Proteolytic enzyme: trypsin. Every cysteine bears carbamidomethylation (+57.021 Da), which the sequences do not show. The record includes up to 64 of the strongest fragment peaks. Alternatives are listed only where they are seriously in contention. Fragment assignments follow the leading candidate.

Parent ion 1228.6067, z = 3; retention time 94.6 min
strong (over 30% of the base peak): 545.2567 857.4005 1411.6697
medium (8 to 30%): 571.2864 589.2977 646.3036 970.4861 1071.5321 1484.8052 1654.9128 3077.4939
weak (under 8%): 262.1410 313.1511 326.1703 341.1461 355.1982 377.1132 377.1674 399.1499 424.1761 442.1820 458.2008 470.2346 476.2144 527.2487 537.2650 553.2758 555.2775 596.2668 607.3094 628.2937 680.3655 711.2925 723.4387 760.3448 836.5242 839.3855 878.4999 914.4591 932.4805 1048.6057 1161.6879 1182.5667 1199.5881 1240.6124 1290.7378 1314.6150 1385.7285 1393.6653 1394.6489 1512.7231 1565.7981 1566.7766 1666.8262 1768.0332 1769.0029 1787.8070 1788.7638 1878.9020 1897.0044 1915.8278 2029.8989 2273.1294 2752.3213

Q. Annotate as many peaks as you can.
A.
262.1410  y2
377.1674  y3
545.2567  y5
646.3036  y6
760.3448  y7
857.4005  y8
970.4861  y9
1071.5321  y10
1199.5881  y11
1314.6150  y12
1411.6697  y13
1512.7231  y14
2029.8989  y18
2752.3213  y25
3077.4939  y28
607.3094  b6
932.4805  b9
1385.7285  b13
1484.8052  b14
1654.9128  b16
2273.1294  b21
527.2487  y5-H2O
628.2937  y6-H2O
839.3855  y8-H2O
1182.5667  y11-NH3
1393.6653  y13-H2O
1394.6489  y13-NH3
355.1982  b4-H2O
589.2977  b6-H2O
914.4591  b9-H2O
313.1511  internal PNT
326.1703  internal PID
341.1461  internal PDQ
377.1132  internal CDT
399.1499  internal PADD
555.2775  internal PDQTL
596.2668  internal PNTPAD
680.3655  internal PIDPEK

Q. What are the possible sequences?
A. IGTTSFPIDPEKVVGIIECDTPDQTLPNTPADDK (99%)

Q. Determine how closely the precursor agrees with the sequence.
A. theoretical_mz=1228.6047; error=+1.6 ppm.

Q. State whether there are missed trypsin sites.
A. 1 skipped, after K12.

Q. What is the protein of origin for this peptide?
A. Acetyl-CoA hydrolase (SMACR_09176, A0A8S8ZFY2), residues 217 to 250.

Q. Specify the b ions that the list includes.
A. b6, b9, b13, b14, b16 and b21.